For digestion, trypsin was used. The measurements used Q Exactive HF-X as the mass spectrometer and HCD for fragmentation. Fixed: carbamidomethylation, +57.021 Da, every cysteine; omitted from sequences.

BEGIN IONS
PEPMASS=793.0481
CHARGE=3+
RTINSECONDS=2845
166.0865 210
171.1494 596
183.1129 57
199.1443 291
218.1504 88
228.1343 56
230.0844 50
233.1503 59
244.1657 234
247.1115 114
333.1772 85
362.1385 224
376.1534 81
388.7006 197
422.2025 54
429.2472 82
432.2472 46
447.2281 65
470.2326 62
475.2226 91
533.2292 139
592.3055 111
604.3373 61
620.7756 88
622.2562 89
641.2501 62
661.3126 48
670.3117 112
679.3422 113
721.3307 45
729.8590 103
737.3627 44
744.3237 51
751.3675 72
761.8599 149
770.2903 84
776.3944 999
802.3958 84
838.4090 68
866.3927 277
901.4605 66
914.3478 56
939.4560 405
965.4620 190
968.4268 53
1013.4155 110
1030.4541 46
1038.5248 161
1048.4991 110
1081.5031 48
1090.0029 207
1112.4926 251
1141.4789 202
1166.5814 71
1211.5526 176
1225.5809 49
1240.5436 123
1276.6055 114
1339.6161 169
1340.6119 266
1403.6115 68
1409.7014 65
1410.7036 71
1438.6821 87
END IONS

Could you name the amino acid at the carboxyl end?
K, that is, lysine.

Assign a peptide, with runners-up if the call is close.
VVSDSDVHESGVQVYPSYGQPK (confidence 0.99)

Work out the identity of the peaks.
[(244.1657, "y2"), (429.2472, "y4"), (592.3055, "y5"), (679.3422, "y6"), (776.3944, "y7"), (388.7006, "y7 2+"), (939.4560, "y8"), (470.2326, "y8 2+"), (1038.5248, "y9"), (1166.5814, "y10"), (1409.7014, "y13"), (838.4090, "y15 2+"), (1090.0029, "y20 2+"), (199.1443, "b2"), (968.4268, "b9"), (1112.4926, "b11"), (1211.5526, "b12"), (1339.6161, "b13"), (670.3117, "b13 2+"), (1438.6821, "b14"), (661.3126, "b13-H2O 2+"), (171.1494, "a2"), (228.1343, "int. VQ"), (1340.6119, "b13 13C"), (1410.7036, "y13 13C")]

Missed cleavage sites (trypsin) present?
Count: 0.

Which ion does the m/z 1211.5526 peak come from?
m/z 1211.5526 corresponds to b12, i.e. the first 12 residues (VVSDSDVHESGV), charge 1+.

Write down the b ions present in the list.
b2, b9, b11, b12, b13 and b14.

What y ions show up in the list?
y2, y4, y5, y6, y7, y8, y9, y10, y13, y15 and y20.